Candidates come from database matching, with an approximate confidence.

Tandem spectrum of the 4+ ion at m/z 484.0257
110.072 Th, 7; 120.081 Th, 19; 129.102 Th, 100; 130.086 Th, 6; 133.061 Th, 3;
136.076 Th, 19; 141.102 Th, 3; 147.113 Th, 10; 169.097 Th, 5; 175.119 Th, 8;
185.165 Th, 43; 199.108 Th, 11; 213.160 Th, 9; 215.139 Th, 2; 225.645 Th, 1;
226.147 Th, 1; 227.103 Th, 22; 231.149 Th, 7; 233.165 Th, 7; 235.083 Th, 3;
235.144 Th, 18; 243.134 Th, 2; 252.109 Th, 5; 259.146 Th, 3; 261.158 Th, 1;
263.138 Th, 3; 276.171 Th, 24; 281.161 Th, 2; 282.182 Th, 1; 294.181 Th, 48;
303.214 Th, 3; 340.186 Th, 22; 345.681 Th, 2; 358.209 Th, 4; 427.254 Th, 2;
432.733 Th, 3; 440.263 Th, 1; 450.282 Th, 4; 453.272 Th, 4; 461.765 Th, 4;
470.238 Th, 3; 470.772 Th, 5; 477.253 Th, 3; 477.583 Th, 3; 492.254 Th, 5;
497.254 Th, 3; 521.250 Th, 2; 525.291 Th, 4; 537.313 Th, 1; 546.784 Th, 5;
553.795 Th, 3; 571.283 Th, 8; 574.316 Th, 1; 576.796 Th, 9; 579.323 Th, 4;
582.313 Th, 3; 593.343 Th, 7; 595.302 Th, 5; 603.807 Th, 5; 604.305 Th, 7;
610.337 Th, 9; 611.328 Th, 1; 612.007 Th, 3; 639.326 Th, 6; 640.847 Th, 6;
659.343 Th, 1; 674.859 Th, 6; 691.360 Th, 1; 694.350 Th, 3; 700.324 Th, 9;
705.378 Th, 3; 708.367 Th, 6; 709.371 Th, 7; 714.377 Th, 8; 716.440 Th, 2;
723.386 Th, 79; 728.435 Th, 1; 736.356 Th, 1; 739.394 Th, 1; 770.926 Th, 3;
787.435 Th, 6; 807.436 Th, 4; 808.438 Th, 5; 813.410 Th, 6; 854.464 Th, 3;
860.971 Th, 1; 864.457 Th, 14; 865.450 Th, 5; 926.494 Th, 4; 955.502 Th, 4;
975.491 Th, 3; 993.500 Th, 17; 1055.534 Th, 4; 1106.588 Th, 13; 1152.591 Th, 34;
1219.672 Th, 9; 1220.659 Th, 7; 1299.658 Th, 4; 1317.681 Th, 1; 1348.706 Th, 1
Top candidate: VIFKPELLEGIREDFK
Chance of being right: 99%
Other candidates: nothing close
Modifications: none; Molecular formula: C91H145N21O25; Share of listed intensity explained: 57%; Backbone bonds with an ion: 13 of 15; From protein: Xaa-Arg dipeptidase (PM20D2, Q8IYS1); Position in protein: 408-423; Species: Homo sapiens; Order not fixed by the main ion series: R12-D14
Marked peaks: 147.113 -> y1, 294.181 -> y2, 694.350 -> y5, 807.436 -> y6, 864.457 -> y7, 432.733 -> y7^2, 993.500 -> y8, 497.254 -> y8^2, 1106.588 -> y9, 553.795 -> y9^2, 1219.672 -> y10, 610.337 -> y10^2, 1348.706 -> y11, 674.859 -> y11^2, 723.386 -> y12^2, 787.435 -> y13^2, 525.291 -> y13^3, 860.971 -> y14^2, 574.316 -> y14^3, 612.007 -> y15^3, 213.160 -> b2, 129.102 -> y1-H2O, 130.086 -> y1-NH3, 276.171 -> y2-H2O, 975.491 -> y8-H2O, 714.377 -> y12-H2O^2, 185.165 -> a2, 340.186 -> internal PEL, 453.272 -> internal PELL, 582.313 -> internal PELLE, 120.081 -> Imm-F

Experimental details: Organism(s): Homo sapiens. Fragmented using HCD.